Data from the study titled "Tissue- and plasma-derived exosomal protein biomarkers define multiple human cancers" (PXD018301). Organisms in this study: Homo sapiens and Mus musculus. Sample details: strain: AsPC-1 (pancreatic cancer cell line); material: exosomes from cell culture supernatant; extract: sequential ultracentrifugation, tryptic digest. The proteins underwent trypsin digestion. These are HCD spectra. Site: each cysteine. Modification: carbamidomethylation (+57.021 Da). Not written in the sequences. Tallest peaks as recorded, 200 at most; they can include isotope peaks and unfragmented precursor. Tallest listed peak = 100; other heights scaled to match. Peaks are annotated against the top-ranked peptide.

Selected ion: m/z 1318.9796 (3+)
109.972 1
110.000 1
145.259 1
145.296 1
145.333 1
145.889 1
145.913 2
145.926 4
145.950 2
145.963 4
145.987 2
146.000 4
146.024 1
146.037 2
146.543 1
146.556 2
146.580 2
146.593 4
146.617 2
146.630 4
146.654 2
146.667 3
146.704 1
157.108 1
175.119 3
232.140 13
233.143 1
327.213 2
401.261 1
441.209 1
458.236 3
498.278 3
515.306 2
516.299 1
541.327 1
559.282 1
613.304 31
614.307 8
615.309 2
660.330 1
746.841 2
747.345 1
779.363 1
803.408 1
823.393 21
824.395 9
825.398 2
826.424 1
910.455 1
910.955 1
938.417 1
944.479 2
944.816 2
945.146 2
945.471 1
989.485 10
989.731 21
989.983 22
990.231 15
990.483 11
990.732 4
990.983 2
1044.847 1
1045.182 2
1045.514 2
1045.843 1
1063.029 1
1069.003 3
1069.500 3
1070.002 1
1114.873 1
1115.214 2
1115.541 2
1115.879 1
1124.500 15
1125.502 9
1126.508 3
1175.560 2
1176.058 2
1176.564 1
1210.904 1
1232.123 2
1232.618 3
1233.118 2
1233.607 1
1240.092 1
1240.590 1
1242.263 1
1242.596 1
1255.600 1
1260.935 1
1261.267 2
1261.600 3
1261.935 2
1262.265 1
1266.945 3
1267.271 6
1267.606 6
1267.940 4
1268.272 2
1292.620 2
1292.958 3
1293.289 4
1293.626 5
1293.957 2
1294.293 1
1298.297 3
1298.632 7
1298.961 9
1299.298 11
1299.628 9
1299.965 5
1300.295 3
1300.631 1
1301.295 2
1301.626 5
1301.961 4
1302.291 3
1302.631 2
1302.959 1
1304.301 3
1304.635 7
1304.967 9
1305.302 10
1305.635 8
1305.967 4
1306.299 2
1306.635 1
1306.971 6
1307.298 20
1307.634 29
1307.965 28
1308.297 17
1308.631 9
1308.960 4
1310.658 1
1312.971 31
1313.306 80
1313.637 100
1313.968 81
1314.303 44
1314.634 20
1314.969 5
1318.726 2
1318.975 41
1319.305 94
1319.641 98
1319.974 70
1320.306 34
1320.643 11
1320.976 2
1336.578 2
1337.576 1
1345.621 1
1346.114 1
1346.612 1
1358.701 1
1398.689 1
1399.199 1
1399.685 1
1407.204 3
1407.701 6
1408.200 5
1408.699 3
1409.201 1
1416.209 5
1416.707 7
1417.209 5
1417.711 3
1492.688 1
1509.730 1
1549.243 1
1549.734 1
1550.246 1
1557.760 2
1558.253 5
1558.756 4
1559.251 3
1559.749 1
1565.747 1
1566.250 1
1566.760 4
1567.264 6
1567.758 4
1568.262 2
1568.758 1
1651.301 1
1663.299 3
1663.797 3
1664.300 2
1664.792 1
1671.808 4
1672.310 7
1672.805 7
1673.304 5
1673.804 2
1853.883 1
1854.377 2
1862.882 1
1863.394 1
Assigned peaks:
| m/z | ion |
|---|---|
| 175.119 | y1 +R |
| 232.140 | y2 +G |
| 458.236 | y4 +PE |
| 559.282 | y5 +T |
| 660.330 | y6 +T |
| 823.393 | y7 +Y |
| 938.417 | y8 +D |
| 1124.500 | y9 +W |
| 1336.578 | y11 +PD |
| 1492.688 | y12 +R |
| 746.841 | y12 2+ |
| 1069.003 | y18 2+ |
| 1175.560 | y20 2+ +VN |
| 1345.621 | y23 2+ +PNE |
| 1671.808 | y29 2+ |
| 1262.265 | y33 3+ |
| 327.213 | b3 +AVR |
| 498.278 | b5 +GN |
| 613.304 | b6 +D |
| 826.424 | b8 +GR |
| 803.408 | b15 2+ |
| 1232.123 | b23 2+ |
| 1358.701 | b25 2+ +RP |
| 1416.209 | b26 2+ +D |
| 1566.760 | b28 2+ +WD |
| 157.108 | y1-H2O |
| 441.209 | y4-NH3 |
| 1663.299 | y29-NH3 2+ |
| 944.479 | b18-H2O 2+ |
| 1407.204 | b26-H2O 2+ |
| 1407.701 | b26-NH3 2+ |
| 1557.760 | b28-H2O 2+ |
| 1853.883 | b33-NH3 2+ |
| 1312.971 | p-H2O 3+ |
| 1318.975 | p 3+ |
| 233.143 | y2 13C |
| 614.307 | b6 13C |
| 615.309 | b6 13C2 |
| 747.345 | y12 2+ 13C |
| 824.395 | y7 13C |
| 825.398 | y7 13C2 |
| 1069.500 | y18 2+ 13C |
| 1070.002 | y18 2+ 13C2 |
| 1125.502 | y9 13C |
| 1126.508 | y9 13C2 |
| 1176.058 | y20 2+ 13C |
| 1176.564 | y20 2+ 13C2 |
| 1232.618 | b23 2+ 13C |
| 1233.118 | b23 2+ 13C2 |
| 1313.306 | p-H2O 3+ 13C |
| 1313.637 | p-H2O 3+ 13C2 |
| 1313.968 | p-H2O 3+ 13C3 |
| 1319.305 | p 3+ 13C |
| 1319.641 | p 3+ 13C2 |
| 1319.974 | p 3+ 13C3 |
| 1337.576 | y11 13C |
| 1346.114 | y23 2+ 13C |
| 1346.612 | y23 2+ 13C2 |
| 1408.200 | b26-NH3 2+ 13C |
| 1408.699 | b26-NH3 2+ 13C2 |
| 1409.201 | b26-NH3 2+ 13C3 |
| 1416.707 | b26 2+ 13C |
| 1417.209 | b26 2+ 13C2 |
| 1417.711 | b26 2+ 13C3 |
| 1558.253 | b28-H2O 2+ 13C |
| 1558.756 | b28-H2O 2+ 13C2 |
| 1559.251 | b28-H2O 2+ 13C3 |
| 1567.264 | b28 2+ 13C |
| 1567.758 | b28 2+ 13C2 |
| 1568.262 | b28 2+ 13C3 |
| 1663.797 | y29-NH3 2+ 13C |
| 1664.300 | y29-NH3 2+ 13C2 |
| 1664.792 | y29-NH3 2+ 13C3 |
| 1672.310 | y29 2+ 13C |
| 1672.805 | y29 2+ 13C2 |
| 1673.304 | y29 2+ 13C3 |
| 1854.377 | b33-NH3 2+ 13C |
Proposed sequence: AVRGNDGRPTQLPNEVNSAFPLERPDWDYTTPEGR (prob. 0.99)
Monoisotopic mass: 3953.9045 Da
Explained intensity: 60%
Precursor neutral mass: 3953.917 Da